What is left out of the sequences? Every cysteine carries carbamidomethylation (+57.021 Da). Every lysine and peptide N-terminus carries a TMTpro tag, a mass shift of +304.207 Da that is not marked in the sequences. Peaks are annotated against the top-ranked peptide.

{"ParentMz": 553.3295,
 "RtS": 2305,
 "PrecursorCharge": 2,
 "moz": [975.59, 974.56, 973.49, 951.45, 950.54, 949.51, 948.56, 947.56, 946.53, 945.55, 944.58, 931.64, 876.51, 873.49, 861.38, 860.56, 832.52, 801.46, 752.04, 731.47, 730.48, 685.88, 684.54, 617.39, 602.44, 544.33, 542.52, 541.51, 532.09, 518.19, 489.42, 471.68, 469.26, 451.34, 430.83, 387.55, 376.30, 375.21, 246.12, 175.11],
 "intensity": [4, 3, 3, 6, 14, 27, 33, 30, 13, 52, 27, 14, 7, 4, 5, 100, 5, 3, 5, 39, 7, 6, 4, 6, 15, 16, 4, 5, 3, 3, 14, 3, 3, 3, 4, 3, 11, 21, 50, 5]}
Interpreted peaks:
  175.11 y1
  246.12 y2
  375.21 y3
  376.30 b1
  489.42 b2
  544.33 parent-H2O^2
  617.39 y5
  730.48 y6
  731.47 b4
  832.52 a5
  860.56 b5
  861.38 b5 13C
  931.64 b6
Suggested sequence: ALELEAR
Estimated probability: 90%
Other contenders: none found
Mods: only the fixed ones; Calculated monoisotopic mass: 1104.6464 Da; Precursor mass error: -1.7 ppm; Cleavages seen: 5 of 6; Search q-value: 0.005; Species: Homo sapiens

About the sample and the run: The sample was sourced from Homo sapiens. Cleavage enzyme: trypsin. Instrument = Orbitrap Eclipse; fragmentation = CID. Expect fragment mass errors of up to 0.5 m/z.